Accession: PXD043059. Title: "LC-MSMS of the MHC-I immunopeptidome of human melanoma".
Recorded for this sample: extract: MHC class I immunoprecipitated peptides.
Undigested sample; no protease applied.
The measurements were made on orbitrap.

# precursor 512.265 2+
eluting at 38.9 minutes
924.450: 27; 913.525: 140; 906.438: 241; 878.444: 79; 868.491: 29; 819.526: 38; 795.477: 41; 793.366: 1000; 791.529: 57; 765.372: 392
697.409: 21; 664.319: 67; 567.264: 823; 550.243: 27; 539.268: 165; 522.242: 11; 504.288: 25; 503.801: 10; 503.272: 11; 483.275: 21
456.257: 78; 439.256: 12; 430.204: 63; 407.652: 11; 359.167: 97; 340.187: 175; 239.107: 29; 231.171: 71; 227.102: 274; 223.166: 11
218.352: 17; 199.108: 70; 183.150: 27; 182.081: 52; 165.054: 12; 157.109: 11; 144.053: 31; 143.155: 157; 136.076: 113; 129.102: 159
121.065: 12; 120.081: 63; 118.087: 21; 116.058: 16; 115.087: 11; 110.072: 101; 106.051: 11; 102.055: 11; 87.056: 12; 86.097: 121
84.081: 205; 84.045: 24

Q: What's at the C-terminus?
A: V = valine.

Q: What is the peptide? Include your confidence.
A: RSDAHPELV (very high)

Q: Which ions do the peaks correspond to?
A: {"b_7": 793.366, "b_5": 567.264, "int(PE)": 227.102, "b_8": 906.438, "int(PEL)": 340.187, "a_5": 539.268, "immonium L/I": 86.097, "immonium H": 110.072, "b_3": 359.167, "a_8": 878.444, "y_2": 231.171, "int(PE-CO)": 199.108, "b_6": 664.319, "b_4": 430.204, "b_5-NH3": 550.243, "immonium E-H2O": 84.045, "y_1": 118.087, "y_4-H2O": 439.256, "immonium E": 102.055}

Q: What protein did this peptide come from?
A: KN motif and ankyrin repeat domain-containing protein 2 (KANK2, Q63ZY3), residues 633 to 641.

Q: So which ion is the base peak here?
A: At m/z 793.366: b_7, corresponding to the first 7 residues (RSDAHPE), charge 1+.